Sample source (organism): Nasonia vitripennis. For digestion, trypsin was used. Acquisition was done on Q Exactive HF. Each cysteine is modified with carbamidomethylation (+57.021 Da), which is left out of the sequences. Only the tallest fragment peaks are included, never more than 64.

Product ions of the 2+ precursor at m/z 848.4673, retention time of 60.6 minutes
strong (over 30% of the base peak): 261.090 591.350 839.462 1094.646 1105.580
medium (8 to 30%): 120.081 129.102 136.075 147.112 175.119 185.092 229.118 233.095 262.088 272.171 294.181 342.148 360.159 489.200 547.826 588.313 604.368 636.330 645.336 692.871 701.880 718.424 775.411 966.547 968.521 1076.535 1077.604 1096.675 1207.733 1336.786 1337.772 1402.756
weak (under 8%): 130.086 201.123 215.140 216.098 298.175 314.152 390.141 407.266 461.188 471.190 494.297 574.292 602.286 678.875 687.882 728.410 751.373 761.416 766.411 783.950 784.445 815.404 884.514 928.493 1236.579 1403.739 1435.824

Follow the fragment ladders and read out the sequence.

The precursor sits at m/z 848.4673 with charge 2+, so the neutral mass is 1694.920 Da.

y series | from C-terminus | start H2O + H+ (19.018):
y1 147.112: +128.094 = K
y2 294.181: +147.069 = F
y3 407.266: +113.085 = L/I
y4 494.297: +87.031 = S
y5 591.350: +97.053 = P
y6 728.410: +137.060 = H
y7 884.514: +156.104 = R
y9 1094.646: +210.132 = a mass that would fit L/I + P
y10 1207.733: +113.087 = L/I
y11 1336.786: +129.053 = E
Beyond the last y ion, up to the whole peptide (MH+): 359.14 = an unresolved gap

Beginning at a proton (1.007), read the b ions from the N-terminus:
b2 261.090: +260.083 = a mass that would fit E + M
b3 360.159: +99.069 = V
b4 489.200: +129.041 = E
b5 602.286: +113.086 = L/I
b 968.521: +366.235 = an unresolved gap
b 1105.580: +137.059 = H
b 1402.756: +297.176 = an unresolved gap
Difference between MH+ less water and the last b ion: 275.16 = a mass that would fit F + K

So far the sequence reads {260.083}VEL{210.132}RHPSLFK, with masses in place of the unread parts. Read L as L or I.

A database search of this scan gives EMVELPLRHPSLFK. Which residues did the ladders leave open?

- EM: calculated 260.083, observed 260.083
- PL: calculated 210.137, observed 210.132
Total: 1694.918 Da calculated, 1694.920 Da from the precursor.

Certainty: 0.99
Fragment assignments:
120.081  imm(F)
129.102  y1-H2O
130.086  y1-NH3
147.112  y1
185.092  internal-PS
201.123  internal-SL
229.118  internal-VE
233.095  a2
261.090  b2
294.181  y2
298.175  internal-PSL
342.148  b3-H2O
360.159  b3
407.266  y3
471.190  b4-H2O
489.200  b4
494.297  y4
547.826  y9^2
574.292  a5
591.350  y5
602.286  b5
604.368  y10^2
636.330  b11-H2O^2
645.336  b11^2
692.871  b12-H2O^2
701.880  b12^2
718.424  y12^2
728.410  y6
766.411  b13-H2O^2
775.411  b13^2
783.950  y13^2
784.445  y13^2 M+1
839.462  prec-H2O^2
884.514  y7
968.521  b8
1094.646  y9
1105.580  b9
1207.733  y10
1336.786  y11
1402.756  b12
1435.824  y12